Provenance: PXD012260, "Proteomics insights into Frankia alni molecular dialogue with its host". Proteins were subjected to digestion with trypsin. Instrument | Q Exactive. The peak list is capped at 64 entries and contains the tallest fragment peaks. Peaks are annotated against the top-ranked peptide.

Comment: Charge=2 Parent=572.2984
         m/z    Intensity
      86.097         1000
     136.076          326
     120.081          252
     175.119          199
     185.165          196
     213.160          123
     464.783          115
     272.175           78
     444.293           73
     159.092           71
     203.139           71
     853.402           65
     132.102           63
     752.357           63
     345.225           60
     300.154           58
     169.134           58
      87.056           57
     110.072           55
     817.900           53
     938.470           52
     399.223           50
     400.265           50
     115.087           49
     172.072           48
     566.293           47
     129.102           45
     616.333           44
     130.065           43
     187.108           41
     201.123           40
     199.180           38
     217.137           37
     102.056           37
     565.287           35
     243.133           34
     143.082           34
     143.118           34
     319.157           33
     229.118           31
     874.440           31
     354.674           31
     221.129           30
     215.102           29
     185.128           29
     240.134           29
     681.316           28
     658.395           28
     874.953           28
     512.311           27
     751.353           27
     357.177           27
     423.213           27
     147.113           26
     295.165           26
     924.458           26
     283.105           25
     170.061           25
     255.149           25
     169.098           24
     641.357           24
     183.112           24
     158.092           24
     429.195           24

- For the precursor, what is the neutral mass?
  Neutral mass: 1142.582 Da; formula: (m/z − 1.00728) × 2.

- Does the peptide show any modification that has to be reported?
  None to report.

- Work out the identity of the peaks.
  y2 (203.139), b2 (213.160), b4 (399.223), b5 (512.311), b6 (641.357), y2-H2O (185.128), y3-NH3 (300.154), y4-NH3 (357.177), a2 (185.165), L/I immonium (86.097), N immonium (87.056), E immonium (102.056)

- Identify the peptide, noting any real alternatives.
  VLADLEEGNLA (confidence 0.99)

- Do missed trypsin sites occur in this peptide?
  Zero missed sites.

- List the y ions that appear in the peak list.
  y2.

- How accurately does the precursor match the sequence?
  The error is +0.3 ppm relative to the theoretical m/z of 572.2982.

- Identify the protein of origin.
  L-lysine-epsilon aminotransferase (lat, Q0RHH1), residues 464 to 474.